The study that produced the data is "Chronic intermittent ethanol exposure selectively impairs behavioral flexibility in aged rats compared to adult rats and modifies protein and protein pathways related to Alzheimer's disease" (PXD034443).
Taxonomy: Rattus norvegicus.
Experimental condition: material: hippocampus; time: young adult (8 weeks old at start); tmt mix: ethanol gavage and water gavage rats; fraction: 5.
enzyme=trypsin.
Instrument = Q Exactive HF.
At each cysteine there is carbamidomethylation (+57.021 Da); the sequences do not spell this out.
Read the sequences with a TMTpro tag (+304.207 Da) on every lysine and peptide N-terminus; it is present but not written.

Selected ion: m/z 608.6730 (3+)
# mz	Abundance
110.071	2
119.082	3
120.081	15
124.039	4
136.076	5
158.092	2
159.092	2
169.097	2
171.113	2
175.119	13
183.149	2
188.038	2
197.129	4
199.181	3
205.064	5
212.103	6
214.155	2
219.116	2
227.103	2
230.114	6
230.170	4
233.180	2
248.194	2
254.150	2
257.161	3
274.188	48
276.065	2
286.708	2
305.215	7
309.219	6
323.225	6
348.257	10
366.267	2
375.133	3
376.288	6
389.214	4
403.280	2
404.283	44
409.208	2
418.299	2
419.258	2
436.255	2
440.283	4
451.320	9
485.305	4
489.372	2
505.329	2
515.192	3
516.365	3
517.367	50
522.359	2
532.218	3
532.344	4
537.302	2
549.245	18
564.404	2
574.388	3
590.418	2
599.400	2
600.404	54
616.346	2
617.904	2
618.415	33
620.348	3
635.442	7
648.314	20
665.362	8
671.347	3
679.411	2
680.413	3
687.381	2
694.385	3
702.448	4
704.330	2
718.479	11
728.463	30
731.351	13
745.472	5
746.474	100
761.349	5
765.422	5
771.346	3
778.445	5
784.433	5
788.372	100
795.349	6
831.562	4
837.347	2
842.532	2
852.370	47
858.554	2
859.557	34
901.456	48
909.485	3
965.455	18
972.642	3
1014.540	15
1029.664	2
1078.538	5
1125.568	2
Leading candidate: VLTQLLGM[+15.9949]VCDVR (high, 99%)
Modifications: oxidation on M8 | Precursor mass error: +0.1 ppm | Matched intensity: 78% | Bond coverage: 12 of 12 | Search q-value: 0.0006 | Observed mass: 1822.997 Da | Residues the ladder does not order: none
Peaks accounted for: 175.119 -> y1, 274.188 -> y2, 389.214 -> y3, 549.245 -> y4, 648.314 -> y5, 795.349 -> y6, 852.370 -> y7, 965.455 -> y8, 1078.538 -> y9, 404.283 -> b1, 517.367 -> b2, 618.415 -> b3, 746.474 -> b4, 859.557 -> b5, 972.642 -> b6, 1029.664 -> b7, 158.092 -> y1-NH3, 257.161 -> y2-NH3, 532.218 -> y4-NH3, 731.351 -> y6-CH4SO, 788.372 -> y7-CH4SO, 901.456 -> y8-CH4SO, 1014.540 -> y9-CH4SO, 600.404 -> b3-H2O, 728.463 -> b4-H2O, 842.532 -> b5-NH3, 376.288 -> a1, 489.372 -> a2, 590.418 -> a3, 718.479 -> a4, 831.562 -> a5, 171.113 -> int LG, 205.064 -> int GM[+15.9949], 212.103 -> int TQ-H2O, 230.114 -> int TQ, 276.065 -> int CD, 375.133 -> int VCD, 305.215 -> whole tag